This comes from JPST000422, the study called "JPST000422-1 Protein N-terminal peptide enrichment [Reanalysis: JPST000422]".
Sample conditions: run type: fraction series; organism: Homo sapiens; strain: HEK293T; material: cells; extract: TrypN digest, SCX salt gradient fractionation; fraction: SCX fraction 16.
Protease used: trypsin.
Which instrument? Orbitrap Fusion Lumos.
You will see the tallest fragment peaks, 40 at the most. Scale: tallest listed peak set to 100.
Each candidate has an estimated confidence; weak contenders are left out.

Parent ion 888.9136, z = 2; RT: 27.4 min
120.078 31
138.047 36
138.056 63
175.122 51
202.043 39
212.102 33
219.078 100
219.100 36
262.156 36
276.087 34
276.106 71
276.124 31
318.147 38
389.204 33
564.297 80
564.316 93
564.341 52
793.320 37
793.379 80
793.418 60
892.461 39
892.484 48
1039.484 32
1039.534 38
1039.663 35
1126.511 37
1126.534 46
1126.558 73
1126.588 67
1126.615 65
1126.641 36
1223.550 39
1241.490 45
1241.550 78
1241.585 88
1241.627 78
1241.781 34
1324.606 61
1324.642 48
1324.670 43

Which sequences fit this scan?
1. AM(ox)GNM(ox)NSFVNDIFER, probability 99%

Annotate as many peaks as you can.
* 120.078 = immonium F
* 175.122 = y(1)
* 212.102 = b(3)-CH4SO
* 219.078 = b(2)
* 276.106 = b(3)
* 564.316 = y(4)
* 793.379 = y(6)
* 892.461 = y(7)
* 1039.534 = y(8)
* 1126.558 = y(9)
* 1223.550 = y(10)-NH3

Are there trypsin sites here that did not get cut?
The peptide contains none.